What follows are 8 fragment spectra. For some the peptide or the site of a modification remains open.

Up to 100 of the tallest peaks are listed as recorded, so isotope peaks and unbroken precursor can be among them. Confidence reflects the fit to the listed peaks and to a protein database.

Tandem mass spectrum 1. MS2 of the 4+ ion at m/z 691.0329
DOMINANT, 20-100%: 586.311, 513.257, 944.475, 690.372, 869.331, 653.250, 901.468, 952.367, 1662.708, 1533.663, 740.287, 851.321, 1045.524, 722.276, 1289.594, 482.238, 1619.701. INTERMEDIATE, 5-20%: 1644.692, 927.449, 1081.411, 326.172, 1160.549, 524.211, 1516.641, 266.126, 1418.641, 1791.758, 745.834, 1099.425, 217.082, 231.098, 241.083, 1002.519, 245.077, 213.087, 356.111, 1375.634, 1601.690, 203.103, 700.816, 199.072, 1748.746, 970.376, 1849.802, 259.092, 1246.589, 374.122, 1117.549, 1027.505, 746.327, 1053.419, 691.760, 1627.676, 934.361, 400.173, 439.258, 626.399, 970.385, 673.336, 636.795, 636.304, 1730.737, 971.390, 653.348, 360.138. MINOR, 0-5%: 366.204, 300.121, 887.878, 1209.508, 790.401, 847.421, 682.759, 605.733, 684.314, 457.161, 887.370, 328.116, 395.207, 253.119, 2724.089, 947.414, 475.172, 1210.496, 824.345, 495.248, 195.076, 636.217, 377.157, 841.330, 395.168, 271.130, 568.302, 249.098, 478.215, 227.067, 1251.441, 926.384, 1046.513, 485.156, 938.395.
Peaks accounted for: 395.207 y3 +GYR | 482.238 y4 +S | 790.401 y6 +HK[Carbamyl] | 847.421 y7 +G | 944.475 y8 +P | 1045.524 y9 +T | 1160.549 y10 +D | 1289.594 y11 +E | 1418.641 y12 +E | 1533.663 y13 +D | 1662.708 y14 +E | 1791.758 y15 +E | 266.126 b2 +HQ | 395.168 b3 +E | 524.211 b4 +E | 653.250 b5 +E | 740.287 b6 +S | 869.331 b7 +E | 970.376 b8 +T | 1099.425 b9 +E | 927.449 y8-NH3 | 1027.505 y9-H2O | 700.816 y12-H2O 2+ | 1516.641 y13-NH3 | 1644.692 y14-H2O | 887.370 y15-H2O 2+ | 938.395 y16-NH3 2+ | 249.098 b2-NH3 | 377.157 b3-H2O | 722.276 b6-H2O | 851.321 b7-H2O | 952.367 b8-H2O | 1081.411 b9-H2O | 605.733 b10-H2O 2+ | 199.072 internal ES-H2O | 203.103 internal ET-CO | 213.087 internal ET-H2O | 217.082 internal ES | 227.067 internal ED-H2O | 231.098 internal ET | 241.083 internal EE-H2O | 245.077 internal ED | 259.092 internal EE | 356.111 internal EED-H2O | 374.122 internal EED | 475.172 internal EEES | 887.878 y15-H2O 2+ 13C
Possible peptides:
1) HQEEESETEEDEEDTPGHK[Carbamyl]SGYR (highly likely)

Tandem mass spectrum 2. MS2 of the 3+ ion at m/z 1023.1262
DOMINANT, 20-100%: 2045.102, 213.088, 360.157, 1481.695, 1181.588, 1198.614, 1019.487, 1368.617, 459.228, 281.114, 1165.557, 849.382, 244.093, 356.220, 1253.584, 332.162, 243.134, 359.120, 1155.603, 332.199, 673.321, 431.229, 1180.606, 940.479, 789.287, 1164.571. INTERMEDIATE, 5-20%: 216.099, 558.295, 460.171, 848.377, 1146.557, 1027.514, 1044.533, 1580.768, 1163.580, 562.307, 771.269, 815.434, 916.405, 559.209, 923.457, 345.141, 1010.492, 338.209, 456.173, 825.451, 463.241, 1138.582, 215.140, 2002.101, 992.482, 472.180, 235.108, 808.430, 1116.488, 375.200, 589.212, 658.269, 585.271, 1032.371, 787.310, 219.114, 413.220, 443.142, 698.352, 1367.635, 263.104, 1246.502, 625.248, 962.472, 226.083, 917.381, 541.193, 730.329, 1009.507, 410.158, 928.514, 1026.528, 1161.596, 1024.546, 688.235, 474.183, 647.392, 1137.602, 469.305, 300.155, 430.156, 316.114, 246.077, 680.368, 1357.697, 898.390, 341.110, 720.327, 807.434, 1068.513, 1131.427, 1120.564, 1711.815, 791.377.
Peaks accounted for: 281.114 y2 +DF | 410.158 y3 +E | 625.248 y5 +TN | 243.134 b2 +EL | 356.220 b3 +L | 469.305 b4 +L | 825.451 b7 +NNQ | 940.479 b8 +D | 1027.514 b9 +S | 1198.614 b10 +K[Carbamyl] | 263.104 y2-H2O | 338.209 b3-H2O | 680.368 b6-NH3 | 807.434 b7-H2O | 808.430 b7-NH3 | 923.457 b8-NH3 | 1009.507 b9-H2O | 1010.492 b9-NH3 | 1180.606 b10-H2O | 1181.588 b10-NH3 | 215.140 a2 | 244.093 internal DGA | 316.114 internal DAE | 341.110 internal NED-H2O | 345.141 internal ETN | 359.120 internal NED | 360.157 internal PDF | 459.228 internal PDFV | 460.171 internal TNED | 472.180 internal NNQD | 474.183 internal EETN | 558.295 internal PDFVV | 673.321 internal PDFVVD
Possible peptides:
1) ELLLNNQDSK[Carbamyl]PDFVVDGADAEETNEDF (about even)

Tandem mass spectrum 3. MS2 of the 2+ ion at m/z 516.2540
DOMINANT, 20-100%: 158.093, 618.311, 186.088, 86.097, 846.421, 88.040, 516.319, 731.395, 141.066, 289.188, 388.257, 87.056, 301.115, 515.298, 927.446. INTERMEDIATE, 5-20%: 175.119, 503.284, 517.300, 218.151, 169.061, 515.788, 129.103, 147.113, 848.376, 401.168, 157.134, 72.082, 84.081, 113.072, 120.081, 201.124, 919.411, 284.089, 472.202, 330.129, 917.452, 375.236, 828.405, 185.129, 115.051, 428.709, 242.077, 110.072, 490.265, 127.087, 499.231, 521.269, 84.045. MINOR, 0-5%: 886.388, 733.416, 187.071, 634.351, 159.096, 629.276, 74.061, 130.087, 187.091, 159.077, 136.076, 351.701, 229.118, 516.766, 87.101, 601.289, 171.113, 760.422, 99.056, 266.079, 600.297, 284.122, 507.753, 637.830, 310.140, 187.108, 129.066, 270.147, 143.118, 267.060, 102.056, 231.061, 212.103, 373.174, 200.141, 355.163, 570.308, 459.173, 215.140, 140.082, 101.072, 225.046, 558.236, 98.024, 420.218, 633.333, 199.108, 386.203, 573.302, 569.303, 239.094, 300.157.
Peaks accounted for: 147.113 y1 +K | 218.151 y2 +A | 289.188 y3 +A | 388.257 y4 +V | 503.284 y5 +D | 618.311 y6 +N[Deamidated] | 731.395 y7 +I | 846.421 y8 +D | 917.452 y9 +A | 186.088 b2 +NA | 301.115 b3 +D | 129.103 y1-H2O | 130.087 y1-NH3 | 200.141 y2-H2O | 201.124 y2-NH3 | 600.297 y6-H2O | 601.289 y6-NH3 | 828.405 y8-H2O | 169.061 b2-NH3 | 284.089 b3-NH3 | 87.056 a1 | 158.093 a2 | 143.118 internal VA-CO | 159.077 internal AD-CO | 171.113 internal VA | 187.071 internal AD | 229.118 internal DI | 231.061 internal N[Deamidated]D | 300.157 internal ADI | 330.129 internal N[Deamidated]DV | 401.168 internal N[Deamidated]DVA | 459.173 internal DIN[Deamidated]D | 72.082 immonium V | 84.081 immonium K-NH3 | 86.097 immonium L/I | 88.040 immonium D | 87.101 immonium L/I 13C | 159.096 a2 13C | 187.091 b2 13C
Possible peptides:
1) NADIN[Deamidated]DVAAK (almost certain)

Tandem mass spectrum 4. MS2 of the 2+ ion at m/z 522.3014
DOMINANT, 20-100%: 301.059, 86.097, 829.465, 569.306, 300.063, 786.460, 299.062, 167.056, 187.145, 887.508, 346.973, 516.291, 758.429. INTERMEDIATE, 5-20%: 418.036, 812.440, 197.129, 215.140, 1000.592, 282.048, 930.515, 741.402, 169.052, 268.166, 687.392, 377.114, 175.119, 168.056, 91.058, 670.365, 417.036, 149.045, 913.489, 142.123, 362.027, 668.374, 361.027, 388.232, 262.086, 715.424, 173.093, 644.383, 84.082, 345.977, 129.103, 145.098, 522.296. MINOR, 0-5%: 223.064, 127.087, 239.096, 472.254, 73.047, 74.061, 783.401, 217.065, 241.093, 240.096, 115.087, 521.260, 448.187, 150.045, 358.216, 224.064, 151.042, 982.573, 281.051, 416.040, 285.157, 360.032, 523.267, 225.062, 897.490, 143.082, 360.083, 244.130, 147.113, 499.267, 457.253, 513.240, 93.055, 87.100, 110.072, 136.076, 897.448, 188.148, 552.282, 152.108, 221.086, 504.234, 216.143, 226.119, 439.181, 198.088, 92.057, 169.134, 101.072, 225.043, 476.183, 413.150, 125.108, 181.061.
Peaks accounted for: 175.119 y1 +R | 388.232 y3 +NV | 516.291 y4 +Q | 687.392 y5 +K[Carbamyl] | 758.429 y6 +A | 829.465 y7 +A | 930.515 y8 +T | 215.140 b2 +IT | 499.267 y4-NH3 | 670.365 y5-NH3 | 741.402 y6-NH3 | 812.440 y7-NH3 | 913.489 y8-NH3 | 197.129 b2-H2O | 268.166 b3-H2O | 187.145 a2 | 226.119 internal TAA-H2O | 244.130 internal TAA | 74.061 immonium T | 86.097 immonium L/I | 101.072 immonium Q | 87.100 immonium L/I 13C | 188.148 a2 13C | 216.143 b2 13C
Possible peptides:
1) ITAAK[Carbamyl]QNVR (highly likely)

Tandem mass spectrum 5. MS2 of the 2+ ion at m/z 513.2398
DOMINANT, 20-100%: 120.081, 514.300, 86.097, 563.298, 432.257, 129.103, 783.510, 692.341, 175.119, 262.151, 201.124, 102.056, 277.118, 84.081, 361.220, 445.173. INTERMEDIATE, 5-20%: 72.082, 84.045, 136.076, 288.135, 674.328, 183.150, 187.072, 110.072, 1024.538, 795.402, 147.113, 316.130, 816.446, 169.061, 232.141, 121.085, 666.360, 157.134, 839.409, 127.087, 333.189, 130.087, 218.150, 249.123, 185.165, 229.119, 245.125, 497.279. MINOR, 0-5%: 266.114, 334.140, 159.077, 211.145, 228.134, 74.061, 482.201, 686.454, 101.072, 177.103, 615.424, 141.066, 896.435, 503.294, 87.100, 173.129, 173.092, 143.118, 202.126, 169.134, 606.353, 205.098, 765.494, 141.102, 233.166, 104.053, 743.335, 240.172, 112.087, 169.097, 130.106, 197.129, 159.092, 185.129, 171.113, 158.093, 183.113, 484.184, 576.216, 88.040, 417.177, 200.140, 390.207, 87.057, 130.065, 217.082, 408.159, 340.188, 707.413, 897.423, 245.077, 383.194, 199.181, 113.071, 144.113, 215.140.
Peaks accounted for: 175.119 y1 +R | 262.151 y2 +S | 361.220 y3 +V | 432.257 y4 +A | 563.298 y5 +M | 692.341 y6 +E | 839.409 y7 +F | 896.435 y8 +G | 187.072 b2 +EG | 334.140 b3 +F | 158.093 y1-NH3 | 245.125 y2-NH3 | 674.328 y6-H2O | 169.061 b2-H2O | 316.130 b3-H2O | 445.173 b4-H2O | 576.216 b5-H2O | 102.056 a1 | 159.077 a2 | 143.118 internal AV-CO | 171.113 internal AV | 177.103 internal GF-CO | 205.098 internal GF | 249.123 internal FE-CO | 277.118 internal FE | 408.159 internal FEM | 72.082 immonium V | 84.045 immonium E-H2O | 104.053 immonium M | 112.087 immonium R-NH3 | 120.081 immonium F | 121.085 immonium F 13C
Possible peptides:
1) EGFEMAVSR (almost certain)

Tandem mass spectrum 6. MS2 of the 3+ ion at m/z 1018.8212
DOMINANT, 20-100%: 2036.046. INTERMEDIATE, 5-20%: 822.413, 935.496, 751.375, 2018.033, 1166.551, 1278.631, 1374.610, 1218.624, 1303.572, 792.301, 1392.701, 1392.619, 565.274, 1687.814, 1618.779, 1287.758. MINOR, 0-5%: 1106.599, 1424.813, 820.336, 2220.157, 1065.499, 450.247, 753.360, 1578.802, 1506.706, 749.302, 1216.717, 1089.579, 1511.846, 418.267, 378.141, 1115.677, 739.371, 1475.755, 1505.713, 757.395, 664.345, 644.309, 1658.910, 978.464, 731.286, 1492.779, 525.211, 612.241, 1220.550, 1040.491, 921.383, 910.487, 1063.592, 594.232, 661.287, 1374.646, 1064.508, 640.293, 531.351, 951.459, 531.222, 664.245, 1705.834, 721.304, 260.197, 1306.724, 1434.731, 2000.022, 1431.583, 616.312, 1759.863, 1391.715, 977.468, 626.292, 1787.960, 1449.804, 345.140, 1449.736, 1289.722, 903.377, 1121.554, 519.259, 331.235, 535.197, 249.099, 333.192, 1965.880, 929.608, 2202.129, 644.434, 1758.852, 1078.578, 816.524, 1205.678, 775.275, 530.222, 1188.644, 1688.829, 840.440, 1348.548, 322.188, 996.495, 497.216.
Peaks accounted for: 322.188 y2 +FR | 450.247 y3 +Q | 565.274 y4 +D | 664.345 y5 +V | 751.375 y6 +S | 822.413 y7 +A | 935.496 y8 +L | 1106.599 y9 +K[Carbamyl] | 1205.678 y10 +V | 1306.724 y11 +T | 1492.779 y13 +GE | 535.197 b5 | 664.245 b6 +E | 792.301 b7 +Q | 1348.548 b13 | 1089.579 y9-NH3 | 1188.644 y10-NH3 | 1475.755 y13-NH3 | 775.275 b7-NH3 | 1431.583 b14-H2O
Possible peptides:
1) MMSGQEQPDSGSITLGETVK[Carbamyl]LASVDQFR (highly likely)

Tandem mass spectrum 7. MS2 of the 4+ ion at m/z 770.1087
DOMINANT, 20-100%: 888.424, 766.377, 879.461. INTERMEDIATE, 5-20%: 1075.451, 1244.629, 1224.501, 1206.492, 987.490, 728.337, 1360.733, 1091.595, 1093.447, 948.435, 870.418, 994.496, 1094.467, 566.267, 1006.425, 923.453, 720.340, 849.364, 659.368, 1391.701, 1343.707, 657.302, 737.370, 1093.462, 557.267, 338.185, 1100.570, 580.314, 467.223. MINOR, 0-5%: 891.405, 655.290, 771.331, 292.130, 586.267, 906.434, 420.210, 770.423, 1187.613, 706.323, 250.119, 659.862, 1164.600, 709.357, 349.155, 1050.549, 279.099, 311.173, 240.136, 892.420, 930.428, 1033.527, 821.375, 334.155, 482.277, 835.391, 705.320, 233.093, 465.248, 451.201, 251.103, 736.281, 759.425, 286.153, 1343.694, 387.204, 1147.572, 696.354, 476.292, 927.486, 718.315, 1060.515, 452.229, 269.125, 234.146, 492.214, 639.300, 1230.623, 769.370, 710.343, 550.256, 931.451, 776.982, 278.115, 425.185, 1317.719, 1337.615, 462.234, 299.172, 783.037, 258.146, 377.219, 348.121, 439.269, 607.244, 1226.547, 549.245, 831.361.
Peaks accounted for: 234.146 y2 +SK | 420.210 y4 +GE | 557.267 y5 +H | 720.340 y6 +Y | 888.424 y8 +PA | 987.490 y9 +V | 1100.570 y10 +L | 1187.613 y11 +S | 1244.629 y12 +G | 1391.701 y13 +F | 696.354 y13 2+ | 870.418 y16 2+ +ANY | 586.267 b5 | 657.302 b6 +A | 728.337 b7 +A | 891.405 b8 +Y | 1006.425 b9 +D | 1093.462 b10 +S | 1224.501 b11 +M | 948.435 b26 3+ | 639.300 b6-H2O | 1075.451 b10-H2O | 1206.492 b11-H2O | 240.136 internal GSL-H2O | 250.119 internal NY-CO | 251.103 internal YD-CO | 258.146 internal GSL | 278.115 internal NY | 279.099 internal YD | 292.130 internal FGS | 299.172 internal IAN | 425.185 internal NYF | 462.234 internal IANY | 655.290 internal PAYHGE | 1094.467 b10 13C
Possible peptides:
1) AFEHTAAYDSMIANYFGSLVPAYHGESK with an M+1 precursor (highly likely)
2) AFEHTAAYDSMIAN[Deamidated]YFGSLVPAYHGESK (less likely)

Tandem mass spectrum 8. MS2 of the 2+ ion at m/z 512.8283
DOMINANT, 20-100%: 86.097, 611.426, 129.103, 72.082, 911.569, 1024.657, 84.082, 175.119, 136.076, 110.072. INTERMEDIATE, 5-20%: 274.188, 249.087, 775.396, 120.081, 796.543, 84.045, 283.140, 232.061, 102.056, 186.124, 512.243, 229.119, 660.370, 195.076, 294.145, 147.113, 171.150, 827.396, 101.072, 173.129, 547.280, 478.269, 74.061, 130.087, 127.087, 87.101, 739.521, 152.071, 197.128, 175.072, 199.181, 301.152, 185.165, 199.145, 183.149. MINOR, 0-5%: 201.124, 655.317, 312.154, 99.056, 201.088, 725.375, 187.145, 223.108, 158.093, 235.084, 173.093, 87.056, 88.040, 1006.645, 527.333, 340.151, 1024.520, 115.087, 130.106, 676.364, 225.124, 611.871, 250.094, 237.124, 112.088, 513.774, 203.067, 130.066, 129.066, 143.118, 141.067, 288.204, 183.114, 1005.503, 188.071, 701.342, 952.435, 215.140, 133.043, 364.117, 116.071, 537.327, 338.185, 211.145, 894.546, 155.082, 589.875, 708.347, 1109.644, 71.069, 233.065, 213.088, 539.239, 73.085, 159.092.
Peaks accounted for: 175.119 y1 +R | 288.204 y2 +I | 611.426 y5 +PLL | 739.521 y6 +K | 796.543 y7 +G | 911.569 y8 +N[Deamidated] | 229.119 b2 +LN[Deamidated] | 158.093 y1-NH3 | 894.546 y8-NH3 | 201.124 a2 | 1024.657 precursor | 301.152 internal N[Deamidated]GK | 84.082 immonium K-NH3 | 86.097 immonium L/I | 112.088 immonium R-NH3 | 87.101 immonium L/I 13C
Possible peptides:
1) LN[Deamidated]GKPLLIR (almost certain)

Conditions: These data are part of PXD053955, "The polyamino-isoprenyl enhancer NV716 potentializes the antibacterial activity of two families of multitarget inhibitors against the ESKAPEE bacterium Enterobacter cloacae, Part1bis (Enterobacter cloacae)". The origin of the sample is Enterobacter cloacae. Cleaved with trypsin. MS/MS acquired on Q Exactive Plus. Charge deconvolution was applied to those fragments whose charge was readable.